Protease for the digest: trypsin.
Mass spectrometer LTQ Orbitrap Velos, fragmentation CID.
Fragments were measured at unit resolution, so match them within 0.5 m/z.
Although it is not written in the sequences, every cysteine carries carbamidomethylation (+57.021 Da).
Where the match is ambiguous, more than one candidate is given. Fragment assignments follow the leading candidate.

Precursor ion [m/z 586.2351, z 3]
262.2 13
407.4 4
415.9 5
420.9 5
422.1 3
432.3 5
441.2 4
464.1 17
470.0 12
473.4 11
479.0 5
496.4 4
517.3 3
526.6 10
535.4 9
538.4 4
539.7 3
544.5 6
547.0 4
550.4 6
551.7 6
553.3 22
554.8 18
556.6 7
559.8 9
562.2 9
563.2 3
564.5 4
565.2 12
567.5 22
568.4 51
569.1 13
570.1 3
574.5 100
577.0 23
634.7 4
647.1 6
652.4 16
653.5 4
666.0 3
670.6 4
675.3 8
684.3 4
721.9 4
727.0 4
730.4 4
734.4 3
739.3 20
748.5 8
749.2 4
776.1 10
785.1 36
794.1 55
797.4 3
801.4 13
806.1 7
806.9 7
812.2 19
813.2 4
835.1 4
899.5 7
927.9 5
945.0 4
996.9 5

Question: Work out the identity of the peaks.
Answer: 262.2 (y2 +DK); 538.4 (y4 +FE); 652.4 (y5 +N); 812.2 (y6 +C); 899.5 (y7 +S); 794.1 (y14++); 801.4 (b8); 473.4 (b10++ +GS); 553.3 (b11++ +C); 748.5 (b14++ +NFE); 806.1 (b15++ +D); 470.0 (y8-H2O++); 785.1 (y14-H2O++); 739.3 (b14-H2O++); 653.5 (y5 iso1); 813.2 (y6 iso1)

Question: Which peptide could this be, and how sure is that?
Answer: AVSHM(+15.99)GSDGSCNFEDK
Est. probability: 0.99

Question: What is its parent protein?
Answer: glucan endo-1,3-beta-D-glucosidase (HYQ45_004469, A0A8I3ASZ5), residues 54 to 69 (shared; other genes: 1).

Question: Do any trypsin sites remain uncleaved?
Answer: There are none.